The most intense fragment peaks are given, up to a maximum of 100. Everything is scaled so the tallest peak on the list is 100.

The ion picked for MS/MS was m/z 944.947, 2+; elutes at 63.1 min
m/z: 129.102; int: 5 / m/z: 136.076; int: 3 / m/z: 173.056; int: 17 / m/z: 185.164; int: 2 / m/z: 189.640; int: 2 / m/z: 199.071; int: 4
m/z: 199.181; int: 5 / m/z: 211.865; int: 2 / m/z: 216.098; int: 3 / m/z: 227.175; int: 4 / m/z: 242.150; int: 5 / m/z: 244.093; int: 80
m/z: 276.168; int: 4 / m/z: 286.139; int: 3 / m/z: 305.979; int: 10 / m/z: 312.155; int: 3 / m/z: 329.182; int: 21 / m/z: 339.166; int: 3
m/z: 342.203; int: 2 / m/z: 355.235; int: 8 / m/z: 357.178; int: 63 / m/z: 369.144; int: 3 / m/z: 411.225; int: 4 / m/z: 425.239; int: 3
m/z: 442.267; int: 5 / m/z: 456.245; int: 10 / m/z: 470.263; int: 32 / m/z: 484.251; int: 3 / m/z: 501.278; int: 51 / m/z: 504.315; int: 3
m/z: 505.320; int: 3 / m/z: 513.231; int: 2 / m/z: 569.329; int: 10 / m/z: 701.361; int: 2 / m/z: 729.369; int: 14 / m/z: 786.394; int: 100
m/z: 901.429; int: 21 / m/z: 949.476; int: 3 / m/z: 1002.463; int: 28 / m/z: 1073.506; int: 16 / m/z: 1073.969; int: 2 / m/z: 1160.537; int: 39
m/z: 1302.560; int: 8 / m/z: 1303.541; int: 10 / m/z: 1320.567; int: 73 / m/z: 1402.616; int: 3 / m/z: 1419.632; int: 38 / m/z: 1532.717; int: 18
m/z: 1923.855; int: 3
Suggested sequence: DGAILVC(cam)SATDGPMPQTR
Est. probability: 99%
Next best: none found
Theoretical neutral mass: 1887.8819 Da
Matched intensity: 90%
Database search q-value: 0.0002
Source protein: Elongation factor Tu (tuf1, Q18CE4)
Fragment assignments:
  173.056 b2
  199.181 IL-28 internal
  216.098 a3
  227.175 IL internal
  242.150 GAI internal
  244.093 b3
  276.168 y2
  329.182 a4
  339.166 b4-18
  355.235 GAIL internal
  357.178 b4
  442.267 a5
  470.263 b5
  484.251 y4-17
  501.278 y4
  569.329 b6
  701.361 a7
  729.369 b7
  786.394 y7
  901.429 y8
  1002.463 y9
  1073.506 y10
  1160.537 b12
  1302.560 y12-18
  1303.541 y12-17
  1320.567 y12
  1402.616 y13-17
  1419.632 y13
  1532.717 y14

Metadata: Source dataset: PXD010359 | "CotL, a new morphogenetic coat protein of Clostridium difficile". The biological material was derived from Clostridioides difficile 630. Experimental condition: strain: 630; material: spores; extract: total spore proteins, urea 8 M. The protein sample was treated with trypsin for digestion. Fragmentation was carried out by HCD, with Q Exactive HF as the instrument.